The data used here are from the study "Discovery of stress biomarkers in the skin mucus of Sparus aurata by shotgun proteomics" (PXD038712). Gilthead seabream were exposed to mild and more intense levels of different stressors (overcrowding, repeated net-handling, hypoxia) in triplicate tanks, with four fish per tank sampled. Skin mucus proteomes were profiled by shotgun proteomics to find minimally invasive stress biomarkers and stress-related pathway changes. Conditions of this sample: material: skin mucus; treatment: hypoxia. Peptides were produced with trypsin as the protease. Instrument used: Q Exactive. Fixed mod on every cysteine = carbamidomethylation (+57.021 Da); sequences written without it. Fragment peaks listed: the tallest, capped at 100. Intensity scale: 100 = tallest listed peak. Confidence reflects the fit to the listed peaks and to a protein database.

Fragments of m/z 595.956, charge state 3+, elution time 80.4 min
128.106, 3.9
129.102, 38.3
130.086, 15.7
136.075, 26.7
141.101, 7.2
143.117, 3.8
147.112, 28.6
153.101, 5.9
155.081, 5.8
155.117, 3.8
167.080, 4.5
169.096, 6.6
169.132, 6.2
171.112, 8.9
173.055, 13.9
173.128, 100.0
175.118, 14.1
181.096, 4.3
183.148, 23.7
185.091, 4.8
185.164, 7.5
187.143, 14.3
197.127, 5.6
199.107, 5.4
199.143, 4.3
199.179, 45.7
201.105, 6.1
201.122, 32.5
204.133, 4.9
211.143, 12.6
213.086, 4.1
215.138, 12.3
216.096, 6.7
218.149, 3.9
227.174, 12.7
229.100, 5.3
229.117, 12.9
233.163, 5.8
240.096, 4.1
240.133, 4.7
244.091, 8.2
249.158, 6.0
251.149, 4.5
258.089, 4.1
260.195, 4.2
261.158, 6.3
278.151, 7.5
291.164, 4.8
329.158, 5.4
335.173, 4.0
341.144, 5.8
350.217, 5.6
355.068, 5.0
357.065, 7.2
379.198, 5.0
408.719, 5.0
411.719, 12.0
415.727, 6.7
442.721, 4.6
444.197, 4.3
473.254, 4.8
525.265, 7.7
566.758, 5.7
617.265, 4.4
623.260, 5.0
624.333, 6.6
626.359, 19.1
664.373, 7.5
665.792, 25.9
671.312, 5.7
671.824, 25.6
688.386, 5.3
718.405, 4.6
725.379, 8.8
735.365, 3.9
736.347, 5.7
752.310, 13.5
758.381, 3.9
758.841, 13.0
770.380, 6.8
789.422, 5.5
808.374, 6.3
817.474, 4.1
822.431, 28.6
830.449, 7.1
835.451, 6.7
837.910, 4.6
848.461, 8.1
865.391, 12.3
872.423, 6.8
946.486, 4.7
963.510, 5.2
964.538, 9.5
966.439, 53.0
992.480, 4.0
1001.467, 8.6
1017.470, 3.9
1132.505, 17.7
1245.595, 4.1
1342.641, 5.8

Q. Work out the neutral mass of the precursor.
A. The m/z less the proton mass (1.00728), all multiplied by 3, is 1784.846 Da.

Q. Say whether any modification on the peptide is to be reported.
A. No, none.

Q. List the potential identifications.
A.
1. SLDGAPIMENHETLMK [firm, 98%]

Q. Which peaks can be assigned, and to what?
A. y1-H2O+ (129.102), y1-NH3+ (130.086), y1+ (147.112), a2+ (173.128), b2+ (201.122), DGA internal (244.091), y2+ (278.151), DGAP internal (341.144), y9++ (566.758), y11++ (671.824), y6+ (758.381), y7+ (872.423), y8+ (1001.467), y9+ (1132.505), y10+ (1245.595), y11+ (1342.641)
Probable second peptide in the scan: IVHSLNTTVPTVSFSGK, 3+, precursor 596.33. Ions: y2+ (204.133), y3+ (291.164), b3+ (350.217), y5+ (525.265), y6+ (624.333), b6+ (664.373), y7+ (725.379), y8+ (822.431)